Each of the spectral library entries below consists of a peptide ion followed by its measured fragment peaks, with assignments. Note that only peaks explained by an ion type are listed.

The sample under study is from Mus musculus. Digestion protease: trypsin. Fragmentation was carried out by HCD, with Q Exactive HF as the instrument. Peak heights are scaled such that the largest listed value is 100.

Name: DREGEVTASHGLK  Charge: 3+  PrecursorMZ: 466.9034
102.055	17	Imm-E
110.072	25	Imm-H
129.102	47	y1-H2O
130.086	32	y1-NH3
147.113	39	y1
159.113	12	y3++
317.216	13	y3
541.308	23	y5
587.242	100	b5
612.344	38	y6
686.305	25	b6
713.391	40	y7
How sure: 0.99

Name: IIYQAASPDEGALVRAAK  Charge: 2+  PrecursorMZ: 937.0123
136.076	26	Imm-Y
147.113	7	y1
199.180	34	a2
200.104	7	QA internal
227.175	53	b2
271.141	7	QAA internal
292.129	55	YQ internal
363.166	25	YQA internal
390.238	16	b3
405.213	14	IYQ internal
434.206	13	YQAA internal
445.290	10	y4
476.251	15	IYQA internal
518.303	9	b4
589.335	22	b5
660.377	10	b6
678.372	10	y14++
733.398	11	y15-H2O++
733.878	15	y15-NH3++
742.407	14	y15++
785.503	19	y8
823.931	49	y16++
914.547	31	y9
928.010	6	prec-H2O++
928.497	13	prec-NH3++
1126.620	100	y11
1213.650	72	y12
1284.695	63	y13
1355.732	46	y14
1483.791	12	y15
1646.858	7	y16
How sure: 0.99